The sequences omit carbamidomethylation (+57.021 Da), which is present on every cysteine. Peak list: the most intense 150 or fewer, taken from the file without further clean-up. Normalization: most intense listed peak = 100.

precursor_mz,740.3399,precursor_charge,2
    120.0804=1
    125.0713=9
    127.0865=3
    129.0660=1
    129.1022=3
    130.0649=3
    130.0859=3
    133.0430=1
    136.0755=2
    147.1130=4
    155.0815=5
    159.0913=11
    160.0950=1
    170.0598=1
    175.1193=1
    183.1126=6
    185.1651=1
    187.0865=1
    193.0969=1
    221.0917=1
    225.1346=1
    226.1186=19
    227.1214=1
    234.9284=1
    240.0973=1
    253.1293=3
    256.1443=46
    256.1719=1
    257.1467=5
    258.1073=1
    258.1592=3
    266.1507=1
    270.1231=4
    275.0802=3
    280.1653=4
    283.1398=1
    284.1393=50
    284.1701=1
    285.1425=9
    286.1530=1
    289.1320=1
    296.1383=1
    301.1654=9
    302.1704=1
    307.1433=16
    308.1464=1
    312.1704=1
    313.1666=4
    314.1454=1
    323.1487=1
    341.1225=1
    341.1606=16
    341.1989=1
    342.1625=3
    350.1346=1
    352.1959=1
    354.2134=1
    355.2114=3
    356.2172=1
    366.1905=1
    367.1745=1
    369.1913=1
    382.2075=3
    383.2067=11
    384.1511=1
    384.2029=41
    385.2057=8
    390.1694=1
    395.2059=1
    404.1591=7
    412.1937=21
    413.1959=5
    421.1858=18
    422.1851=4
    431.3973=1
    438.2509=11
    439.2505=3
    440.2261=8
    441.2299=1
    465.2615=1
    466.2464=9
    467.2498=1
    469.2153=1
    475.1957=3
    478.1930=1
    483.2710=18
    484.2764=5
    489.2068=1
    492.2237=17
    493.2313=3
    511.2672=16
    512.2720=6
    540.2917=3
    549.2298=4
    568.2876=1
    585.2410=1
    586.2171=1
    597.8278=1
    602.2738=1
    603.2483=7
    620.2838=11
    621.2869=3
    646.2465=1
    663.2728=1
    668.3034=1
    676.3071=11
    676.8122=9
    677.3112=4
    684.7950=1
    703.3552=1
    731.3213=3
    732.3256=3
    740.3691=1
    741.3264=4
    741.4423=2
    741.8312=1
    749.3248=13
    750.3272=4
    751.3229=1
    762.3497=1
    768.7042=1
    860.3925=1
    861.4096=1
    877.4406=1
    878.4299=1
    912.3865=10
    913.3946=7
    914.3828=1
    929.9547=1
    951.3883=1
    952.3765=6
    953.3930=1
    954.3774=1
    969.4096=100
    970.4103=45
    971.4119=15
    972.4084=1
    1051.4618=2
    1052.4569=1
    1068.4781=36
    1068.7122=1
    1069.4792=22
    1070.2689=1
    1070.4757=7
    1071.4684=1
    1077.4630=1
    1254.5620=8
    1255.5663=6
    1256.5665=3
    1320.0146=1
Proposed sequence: AGPWVGYEQANCK
Certainty: 99%
Elemental formula: C65H94N18O20S; Monoisotopic mass: 1478.6612 Da; Intensity explained: 83%; Cleavages seen: 11 of 12; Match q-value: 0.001; Protein match: Beta-crystallin B2 (CRYBB2, P02522); Position in protein: 56-68; Taxon: Bos taurus; Order not shown by the fragments: A1-G2
Assignments:
y(1)	147.11
y(2)	307.14
y(3)	421.19
y(4)	492.22
y(5)	620.28
y(6)	749.32
y(7)	912.39
y(8)	969.41
y(9)	1068.48
y(10)	1254.56
y(11) 2+	676.31
b(2)	129.07
b(3)	226.12
b(4)	412.19
b(5)	511.27
b(6)	568.29
b(8)	860.39
y(1)-H2O	129.10
y(1)-NH3	130.09
y(2)-H2O	289.13
y(3)-NH3	404.16
y(4)-NH3	475.20
y(8)-NH3	952.38
a(4)	384.20
a(5)	483.27
a(6)	540.29
int GP-CO	127.09
int GP	155.08
int GY-CO	193.10
int GY	221.09
int EQ-H2O	240.10
int PW-CO	256.14
int EQ	258.11
int WV-CO	258.16
int NC	275.08
int PW	284.14
int WV	286.15
int QAN	314.15
int GPW	341.16
int GYE	350.13
int PWV	383.21
int GPWV	440.23
int GYEQ	478.19
imm. C(cam)	133.04
imm. Y	136.08
imm. W	159.09
imm. W isotope	160.10
b(3) isotope	227.12
int PW-CO isotope	257.15
int PW isotope	285.14
y(2) isotope	308.15
int GPW isotope	342.16
a(4) isotope	385.21
b(4) isotope	413.20
y(3) isotope	422.19
int GPWV isotope	441.23
a(5) isotope	484.28
y(4) isotope	493.23
b(5) isotope	512.27
y(5) isotope	621.29
y(11) 2+ isotope	676.81
y(11) 2+ 2nd isotope	677.31
y(6) isotope	750.33
y(7) isotope	913.39
y(8) isotope	970.41
y(8) 2nd isotope	971.41
y(8) 3rd isotope	972.41
y(9) isotope	1069.48
y(9) 2nd isotope	1070.48
y(10) isotope	1255.57
y(10) 2nd isotope	1256.57

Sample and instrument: The sample analysed here came from Bos taurus. Conditions of this sample: material: lens cortex (laser capture microdissected). Proteins were subjected to digestion with trypsin. Run on Q Exactive Plus, fragmented with HCD.